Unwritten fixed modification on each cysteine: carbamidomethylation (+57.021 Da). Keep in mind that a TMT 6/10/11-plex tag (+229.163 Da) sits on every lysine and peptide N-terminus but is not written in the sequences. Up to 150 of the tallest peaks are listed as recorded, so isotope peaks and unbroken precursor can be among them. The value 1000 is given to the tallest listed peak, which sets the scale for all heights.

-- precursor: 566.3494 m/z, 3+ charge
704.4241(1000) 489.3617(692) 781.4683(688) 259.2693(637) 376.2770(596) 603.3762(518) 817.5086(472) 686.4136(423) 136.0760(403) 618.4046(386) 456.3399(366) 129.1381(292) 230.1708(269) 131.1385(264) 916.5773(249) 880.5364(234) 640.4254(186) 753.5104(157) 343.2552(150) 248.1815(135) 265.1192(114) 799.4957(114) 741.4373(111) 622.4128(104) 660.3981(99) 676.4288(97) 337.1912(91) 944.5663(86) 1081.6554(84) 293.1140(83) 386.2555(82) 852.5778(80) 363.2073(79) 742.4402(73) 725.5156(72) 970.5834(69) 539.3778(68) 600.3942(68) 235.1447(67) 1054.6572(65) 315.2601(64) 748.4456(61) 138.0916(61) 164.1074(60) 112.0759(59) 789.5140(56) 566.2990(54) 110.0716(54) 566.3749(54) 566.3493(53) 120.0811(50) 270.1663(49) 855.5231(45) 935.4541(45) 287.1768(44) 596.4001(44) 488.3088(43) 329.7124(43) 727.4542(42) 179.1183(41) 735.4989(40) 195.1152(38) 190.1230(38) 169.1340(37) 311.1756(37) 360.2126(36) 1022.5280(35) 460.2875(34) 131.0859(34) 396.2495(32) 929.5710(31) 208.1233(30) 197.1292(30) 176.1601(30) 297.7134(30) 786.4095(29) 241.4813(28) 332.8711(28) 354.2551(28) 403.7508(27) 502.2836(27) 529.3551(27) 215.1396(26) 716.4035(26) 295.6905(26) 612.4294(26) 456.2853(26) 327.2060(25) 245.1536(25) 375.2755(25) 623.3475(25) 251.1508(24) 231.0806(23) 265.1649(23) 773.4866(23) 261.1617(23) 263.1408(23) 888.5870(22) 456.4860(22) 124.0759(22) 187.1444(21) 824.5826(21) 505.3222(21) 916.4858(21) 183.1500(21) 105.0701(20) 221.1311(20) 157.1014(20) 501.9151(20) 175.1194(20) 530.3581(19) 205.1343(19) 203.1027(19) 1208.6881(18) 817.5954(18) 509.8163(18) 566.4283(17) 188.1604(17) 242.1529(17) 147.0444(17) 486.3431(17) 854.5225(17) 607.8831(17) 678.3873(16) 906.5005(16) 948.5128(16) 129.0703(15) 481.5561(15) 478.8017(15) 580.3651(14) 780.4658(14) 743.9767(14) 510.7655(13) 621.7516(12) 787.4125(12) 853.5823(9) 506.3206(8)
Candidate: ILM(+15.99)TLVYELK
Posterior probability: 99%
Mods: oxidation on M3
Error: +0.8 ppm
Intensity explained: 67%
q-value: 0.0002
Precursor neutral mass: 1696.026 Da
Residues the ladder does not order: none
Peak annotations:
129.14 tag reporter
131.14 tag reporter
136.08 Y immonium
187.14 TL-28 internal
197.13 TL-18 internal
215.14 TL internal
230.17 intact tag
235.14 VY-28 internal
263.14 VY internal
265.12 YE-28 internal
293.11 YE internal
315.26 a1
343.26 b1
376.28 y1
456.34 b2
488.31 y6-18^2+
489.36 y2
539.38 b3-64
566.35 parent^3+
600.39 y3-18
603.38 b3
618.40 y3
640.43 b4-64
676.43 a4
686.41 b4-18
704.42 b4
753.51 b5-64
781.47 y4
789.51 a5
799.50 b5-18
817.51 b5
852.58 b6-64
853.58 b6-64 isotope
880.54 y5
888.59 a6
916.58 b6
1208.69 b8

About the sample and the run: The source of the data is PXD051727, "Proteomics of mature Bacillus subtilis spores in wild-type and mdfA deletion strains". Source organism: Bacillus subtilis PY79. Sample details: strain: PY79; material: mature spores; extract: high pH reversed-phase peptide fraction; fraction: 7. The protease here was trypsin. Measured on Orbitrap Fusion.